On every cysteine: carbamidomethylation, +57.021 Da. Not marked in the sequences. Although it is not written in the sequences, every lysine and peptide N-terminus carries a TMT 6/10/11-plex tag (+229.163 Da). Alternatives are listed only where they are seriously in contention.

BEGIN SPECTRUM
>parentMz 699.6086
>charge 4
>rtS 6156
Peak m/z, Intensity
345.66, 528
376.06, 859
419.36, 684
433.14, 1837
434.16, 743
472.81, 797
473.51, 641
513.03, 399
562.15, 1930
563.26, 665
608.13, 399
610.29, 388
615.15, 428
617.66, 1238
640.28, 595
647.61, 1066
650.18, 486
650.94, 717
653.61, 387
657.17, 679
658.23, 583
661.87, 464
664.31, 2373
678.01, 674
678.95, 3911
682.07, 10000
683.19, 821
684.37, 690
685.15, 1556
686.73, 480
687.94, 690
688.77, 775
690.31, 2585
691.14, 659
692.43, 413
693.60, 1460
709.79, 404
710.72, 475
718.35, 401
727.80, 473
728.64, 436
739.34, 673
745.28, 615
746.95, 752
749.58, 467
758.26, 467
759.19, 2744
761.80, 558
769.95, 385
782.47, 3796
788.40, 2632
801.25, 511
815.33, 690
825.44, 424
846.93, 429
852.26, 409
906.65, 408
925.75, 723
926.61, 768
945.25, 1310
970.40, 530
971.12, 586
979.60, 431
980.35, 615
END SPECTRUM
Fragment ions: 376.06 (y(1)), 433.14 (y(2)), 562.15 (y(3)), 690.31 (y(4)), 945.25 (b(7)), 759.19 (a(5)), 434.16 (y(2) isotope), 563.26 (y(3) isotope), 691.14 (y(4) isotope)
Sequences that fit:
* TPTEEGTPTSEQNPFLFQEGK | 90%
Modifications: only the fixed ones | Elemental formula: C118[13C]8H193N27[15N]2O42 | Error: -0.5 ppm | Explained intensity: 20% | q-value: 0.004 | Taxon: Mus musculus | Observed mass: 2794.405 Da | Stretches of unproven order: T1-T7, P8-F17

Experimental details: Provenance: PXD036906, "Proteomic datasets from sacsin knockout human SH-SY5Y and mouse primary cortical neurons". Sample from Mus musculus. Peptides were produced with trypsin as the protease. The technique used to fragment the peptides was CID. Fragments were measured at unit resolution, so match them within 0.5 m/z.